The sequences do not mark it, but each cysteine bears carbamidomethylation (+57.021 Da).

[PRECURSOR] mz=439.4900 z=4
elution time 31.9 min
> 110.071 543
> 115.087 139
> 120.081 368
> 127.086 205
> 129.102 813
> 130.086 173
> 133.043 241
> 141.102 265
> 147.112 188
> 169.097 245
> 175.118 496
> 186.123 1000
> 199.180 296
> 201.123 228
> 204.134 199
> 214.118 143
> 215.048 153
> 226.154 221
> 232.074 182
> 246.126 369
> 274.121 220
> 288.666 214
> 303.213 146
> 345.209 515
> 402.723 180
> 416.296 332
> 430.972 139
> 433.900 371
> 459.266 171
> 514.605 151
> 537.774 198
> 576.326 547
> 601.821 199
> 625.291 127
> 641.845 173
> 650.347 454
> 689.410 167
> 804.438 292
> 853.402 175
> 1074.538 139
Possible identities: {"NVGTTHDLLDICLKR": 0.90}
Modified residues: only the fixed ones
Calculated mass: 1753.9145 Da
Backbone bonds with an ion: 9 of 14
Organism: Homo sapiens
Ions assigned:
186.123  a2+
576.326  y4+
110.071  imm. H
345.209  y5++
175.118  y1+
246.126  IC-CO internal
416.296  y3+
804.438  y6+
133.043  imm. C(cam)
274.121  IC internal
288.666  y4++
402.723  y6++
641.845  y10++
459.266  y7++
689.410  y5+
514.605  y13+++
303.213  y2+
214.118  b2+

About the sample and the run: Organism(s): Homo sapiens. Recorded for this sample: material: urine; clinical group: healthy; extract: protein fraction (ultrafiltration retentate, digested); fraction: fraction 7-9; method: LC-MS/MS, Q Exactive. Ion dissociation was performed by HCD.